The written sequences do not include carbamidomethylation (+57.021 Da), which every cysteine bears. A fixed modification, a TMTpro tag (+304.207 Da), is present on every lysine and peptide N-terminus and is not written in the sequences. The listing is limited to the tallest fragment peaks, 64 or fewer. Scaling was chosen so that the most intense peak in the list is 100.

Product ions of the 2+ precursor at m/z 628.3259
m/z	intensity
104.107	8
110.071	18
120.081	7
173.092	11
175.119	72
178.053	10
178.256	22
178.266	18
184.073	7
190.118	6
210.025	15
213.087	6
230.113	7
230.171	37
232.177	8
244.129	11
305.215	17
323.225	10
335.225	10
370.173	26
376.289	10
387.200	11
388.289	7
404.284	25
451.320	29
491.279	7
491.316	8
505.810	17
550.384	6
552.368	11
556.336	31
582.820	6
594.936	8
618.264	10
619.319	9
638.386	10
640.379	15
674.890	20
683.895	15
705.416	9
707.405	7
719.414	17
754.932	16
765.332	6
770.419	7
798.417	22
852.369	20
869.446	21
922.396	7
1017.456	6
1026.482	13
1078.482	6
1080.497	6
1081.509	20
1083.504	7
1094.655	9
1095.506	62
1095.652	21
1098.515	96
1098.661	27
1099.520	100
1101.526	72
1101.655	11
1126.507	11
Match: VSFCAPDR, 0.99
PTMs: only the fixed ones
Calculated monoisotopic mass: 1254.6351 Da
Error: +1.7 ppm
Intensity explained: 24%
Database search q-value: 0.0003
Observed mass: 1254.637 Da
Order taken from the database: P6-D7
Fragment ions: 120.081 imm(F) | 175.119 y1 | 305.215 intact tag | 370.173 y3-NH3 | 376.289 a1 | 387.200 y3 | 404.284 b1 | 491.316 b2 | 618.264 y5 | 619.319 prec-H2O++ | 638.386 b3 | 765.332 y6 | 770.419 a4 | 798.417 b4 | 852.369 y7 | 869.446 b5

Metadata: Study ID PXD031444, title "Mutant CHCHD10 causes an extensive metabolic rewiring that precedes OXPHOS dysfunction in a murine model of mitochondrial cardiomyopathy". The sample was prepared from Mus musculus. Experimental condition: material: heart. Proteins were subjected to digestion with trypsin. Fragmentation by HCD; spectra measured on Orbitrap Fusion Lumos.